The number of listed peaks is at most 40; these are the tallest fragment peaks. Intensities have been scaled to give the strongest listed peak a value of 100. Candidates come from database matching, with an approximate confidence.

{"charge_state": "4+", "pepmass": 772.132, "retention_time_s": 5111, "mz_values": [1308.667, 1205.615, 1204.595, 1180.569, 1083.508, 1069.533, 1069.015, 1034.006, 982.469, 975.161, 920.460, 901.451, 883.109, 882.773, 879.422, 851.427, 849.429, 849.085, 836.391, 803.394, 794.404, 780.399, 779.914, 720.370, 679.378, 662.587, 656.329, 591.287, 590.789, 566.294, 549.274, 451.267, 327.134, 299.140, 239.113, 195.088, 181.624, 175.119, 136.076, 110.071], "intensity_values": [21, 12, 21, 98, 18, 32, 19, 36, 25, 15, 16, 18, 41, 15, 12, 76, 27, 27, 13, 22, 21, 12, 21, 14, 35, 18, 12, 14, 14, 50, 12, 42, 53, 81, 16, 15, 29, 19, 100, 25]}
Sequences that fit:
- YYITHGTIATYNEHLKPTMGDIDLYR | 99%
Modified residues: none
Calculated monoisotopic mass: 3084.5015 Da
Bonds covered: 18 of 25
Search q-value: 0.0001
Precursor neutral mass: 3084.499 Da
Termini: one end was not made by the enzyme
Order not fixed by the main ion series: G6-T7, A9-Y11, N12-E13, H14-L15, L24-Y25
Assignments:
imm Y	136.076
y10	1180.569
a2	299.140
y7	851.427
b2	327.134
y4	566.294
y3	451.267
y23^3 M+1	883.109
y5	679.378
y22^3	849.085
y8	982.469
imm H	110.071
y21^3	803.394
y11	1308.667
y13^2	779.914
y6	794.404
y21^2	1204.595
y18^2	1069.015
y1	175.119
y15^2	901.451
y9	1083.508
y24^3	920.460
internal TH	239.113
internal HG	195.088
y23^3	882.773
y10^2 M+1	591.287
y10^2	590.789
b7	836.391
y4-NH3	549.274

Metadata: Species of origin: Arabidopsis thaliana. Digestion: trypsin. Instrument: Orbitrap Fusion, HCD.